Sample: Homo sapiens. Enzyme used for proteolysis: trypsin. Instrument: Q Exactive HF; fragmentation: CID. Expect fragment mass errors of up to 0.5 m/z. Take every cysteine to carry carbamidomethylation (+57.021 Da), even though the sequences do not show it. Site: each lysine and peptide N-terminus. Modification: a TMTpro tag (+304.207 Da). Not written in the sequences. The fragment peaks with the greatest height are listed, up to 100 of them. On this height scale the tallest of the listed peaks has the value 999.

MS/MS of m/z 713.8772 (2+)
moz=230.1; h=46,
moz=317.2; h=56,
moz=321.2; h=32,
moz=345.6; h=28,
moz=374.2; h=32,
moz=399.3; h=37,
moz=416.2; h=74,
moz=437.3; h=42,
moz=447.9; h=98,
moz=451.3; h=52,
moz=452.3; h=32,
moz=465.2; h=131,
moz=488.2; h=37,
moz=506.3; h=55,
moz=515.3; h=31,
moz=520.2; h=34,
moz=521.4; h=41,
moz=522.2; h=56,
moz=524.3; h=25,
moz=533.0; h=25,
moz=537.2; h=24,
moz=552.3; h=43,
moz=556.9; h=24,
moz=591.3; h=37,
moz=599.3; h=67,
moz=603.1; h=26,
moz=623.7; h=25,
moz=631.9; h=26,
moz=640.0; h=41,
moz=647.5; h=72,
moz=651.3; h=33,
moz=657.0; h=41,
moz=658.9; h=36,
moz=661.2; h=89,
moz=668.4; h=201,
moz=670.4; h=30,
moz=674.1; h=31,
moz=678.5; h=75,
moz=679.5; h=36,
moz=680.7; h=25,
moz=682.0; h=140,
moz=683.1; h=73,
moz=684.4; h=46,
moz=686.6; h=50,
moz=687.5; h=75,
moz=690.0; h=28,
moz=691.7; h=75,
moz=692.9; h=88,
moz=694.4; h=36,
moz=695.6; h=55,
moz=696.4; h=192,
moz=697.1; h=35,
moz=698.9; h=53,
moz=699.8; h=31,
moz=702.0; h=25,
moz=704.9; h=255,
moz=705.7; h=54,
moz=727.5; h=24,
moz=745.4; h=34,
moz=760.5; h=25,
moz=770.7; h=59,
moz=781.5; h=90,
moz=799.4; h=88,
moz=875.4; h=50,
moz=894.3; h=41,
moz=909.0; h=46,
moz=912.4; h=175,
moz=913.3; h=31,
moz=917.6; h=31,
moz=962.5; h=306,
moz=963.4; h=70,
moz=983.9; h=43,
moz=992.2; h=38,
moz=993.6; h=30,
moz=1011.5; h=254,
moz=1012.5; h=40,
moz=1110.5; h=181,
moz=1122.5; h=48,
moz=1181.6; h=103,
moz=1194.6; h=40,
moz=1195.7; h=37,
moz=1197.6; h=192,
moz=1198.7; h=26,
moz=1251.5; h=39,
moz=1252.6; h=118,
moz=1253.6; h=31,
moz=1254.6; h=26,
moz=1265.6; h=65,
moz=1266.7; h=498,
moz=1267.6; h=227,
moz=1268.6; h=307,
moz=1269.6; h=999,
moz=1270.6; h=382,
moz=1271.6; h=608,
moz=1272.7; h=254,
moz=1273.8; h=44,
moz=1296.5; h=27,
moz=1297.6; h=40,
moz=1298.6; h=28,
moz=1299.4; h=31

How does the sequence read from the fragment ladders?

Taking the precursor at m/z 713.8772 with its charge of 2+, we get a neutral mass of 1425.740 Da.

The y series goes from the C-terminus, and its starting value is water plus a proton (19.018):
y? 317.2: +298.2 = residues not identified by this step
y? 416.2: +99.0 = V
y? 515.3: +99.1 = V
y? 875.4: +360.1 = residues not identified by this step
y? 962.5: +87.1 = S
Last y -> MH+ (whole peptide): 464.2 = C(+57.02) with the terminal +304.21

b ions: N-terminus first, starting mass one proton (1.007):
b1 465.2: +464.2 = C(+57.02) with the terminal +304.21
b2 552.3: +87.1 = S
b4 799.4: +247.1 = a gap that fits C(+57.02) + S (order open)
b5 912.4: +113.0 = L/I
b6 1011.5: +99.1 = V
b7 1110.5: +99.0 = V
b8 1181.6: +71.1 = A
b9 1252.6: +71.0 = A
Delta mass, final b ion to full peptide (MH+ minus water): 156.1 = R

What the steps support is CS(247.1 Da)LVVAAR; they leave the rest open. Each L may be isoleucine.

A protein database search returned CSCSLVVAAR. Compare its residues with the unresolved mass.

247.1 Da is C[Carbamidomethyl]S, whose residues add up to 247.063.
Its calculated mass is 1425.739 Da, and the precursor gives 1425.740.

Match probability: 0.99
Annotation:
317.2 y3
416.2 y4
437.3 a1
465.2 b1
515.3 y5
524.3 a2
552.3 b2
684.4 a3
704.9 p-H2O 2+
781.5 b4-H2O
799.4 b4
875.4 y8
894.3 b5-H2O
912.4 b5
913.3 b5 iso1
962.5 y9
963.4 y9 iso1
1011.5 b6
1012.5 b6 iso1
1110.5 b7
1181.6 b8
1252.6 b9
1253.6 b9 iso1